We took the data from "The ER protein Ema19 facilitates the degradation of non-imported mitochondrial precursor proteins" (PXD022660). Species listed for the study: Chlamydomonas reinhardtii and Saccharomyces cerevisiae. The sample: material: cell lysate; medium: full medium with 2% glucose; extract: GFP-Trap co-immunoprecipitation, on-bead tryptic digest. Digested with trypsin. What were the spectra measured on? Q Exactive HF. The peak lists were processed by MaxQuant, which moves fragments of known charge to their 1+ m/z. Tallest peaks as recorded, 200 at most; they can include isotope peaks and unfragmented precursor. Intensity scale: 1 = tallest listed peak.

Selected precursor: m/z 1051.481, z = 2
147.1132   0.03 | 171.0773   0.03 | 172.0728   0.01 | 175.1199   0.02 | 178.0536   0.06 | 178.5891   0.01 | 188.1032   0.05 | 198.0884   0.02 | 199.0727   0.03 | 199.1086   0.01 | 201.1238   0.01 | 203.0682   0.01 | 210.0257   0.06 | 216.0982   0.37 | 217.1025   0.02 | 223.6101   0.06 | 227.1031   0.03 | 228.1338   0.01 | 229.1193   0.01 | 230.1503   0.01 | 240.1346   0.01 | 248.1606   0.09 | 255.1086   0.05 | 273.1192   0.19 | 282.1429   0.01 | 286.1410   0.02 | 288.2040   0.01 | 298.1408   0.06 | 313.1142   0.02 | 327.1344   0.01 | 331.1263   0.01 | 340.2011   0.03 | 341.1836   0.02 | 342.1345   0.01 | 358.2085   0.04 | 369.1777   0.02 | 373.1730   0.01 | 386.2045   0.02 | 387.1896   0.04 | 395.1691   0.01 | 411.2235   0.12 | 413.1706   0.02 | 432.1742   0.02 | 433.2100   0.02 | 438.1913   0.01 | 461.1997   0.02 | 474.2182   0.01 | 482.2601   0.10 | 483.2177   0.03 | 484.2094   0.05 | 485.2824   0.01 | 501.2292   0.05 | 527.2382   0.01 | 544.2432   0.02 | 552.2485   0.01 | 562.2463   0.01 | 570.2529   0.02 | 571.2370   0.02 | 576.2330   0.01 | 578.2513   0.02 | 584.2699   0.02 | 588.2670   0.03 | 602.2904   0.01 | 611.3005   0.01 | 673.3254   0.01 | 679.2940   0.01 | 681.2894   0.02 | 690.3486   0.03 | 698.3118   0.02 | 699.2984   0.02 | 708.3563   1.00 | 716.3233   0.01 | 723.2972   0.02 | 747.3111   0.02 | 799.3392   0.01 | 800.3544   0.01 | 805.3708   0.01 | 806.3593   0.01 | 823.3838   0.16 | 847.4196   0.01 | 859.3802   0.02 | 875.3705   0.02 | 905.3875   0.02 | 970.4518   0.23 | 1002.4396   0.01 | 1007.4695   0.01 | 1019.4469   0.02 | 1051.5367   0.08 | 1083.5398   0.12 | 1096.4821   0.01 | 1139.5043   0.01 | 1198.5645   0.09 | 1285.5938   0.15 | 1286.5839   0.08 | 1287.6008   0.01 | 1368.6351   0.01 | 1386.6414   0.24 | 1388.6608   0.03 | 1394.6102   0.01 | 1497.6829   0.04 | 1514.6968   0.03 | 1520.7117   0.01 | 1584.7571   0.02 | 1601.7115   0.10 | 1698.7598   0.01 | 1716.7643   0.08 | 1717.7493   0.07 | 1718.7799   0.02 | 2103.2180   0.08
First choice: NTGIDSQTSDIFDPEAYTK, high, 99%
Modified residues: none
Theoretical neutral mass: 2100.9488 Da
Intensity explained: 76%
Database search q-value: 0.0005
Measured neutral mass: 2100.947 Da
Peak labels:
147.1132	y1
188.1032	a2
198.0884	b2-H2O
199.0727	b2-NH3
199.1086	int PE-CO
201.1238	int ID-CO
203.0682	int DS
216.0982	b2
217.1025	b2 M+1
227.1031	int PE
229.1193	int ID
230.1503	y2-H2O
248.1606	y2
255.1086	b3-H2O
273.1192	b3
286.1410	int GID
298.1408	int PEA
313.1142	int DSQ-H2O
331.1263	int DSQ
358.2085	a4
369.1777	b4-NH3
373.1730	int GIDS
386.2045	b4
387.1896	int TGID
411.2235	y3
432.1742	int DSQT
461.1997	int PEAY
482.2601	y4
483.2177	b5-H2O
484.2094	b5-NH3
501.2292	b5
570.2529	b6-H2O
571.2370	b6-NH3
588.2670	b6
611.3005	y5
690.3486	y6-H2O
698.3118	b7-H2O
699.2984	b7-NH3
708.3563	y6
716.3233	b7
805.3708	y7-H2O
806.3593	y7-NH3
823.3838	y7
970.4518	y8
1083.5398	y9
1198.5645	y10
1285.5938	y11
1368.6351	y12-H2O
1386.6414	y12
1394.6102	b13
1497.6829	y13-NH3
1514.6968	y13
1698.7598	y15-H2O
1716.7643	y15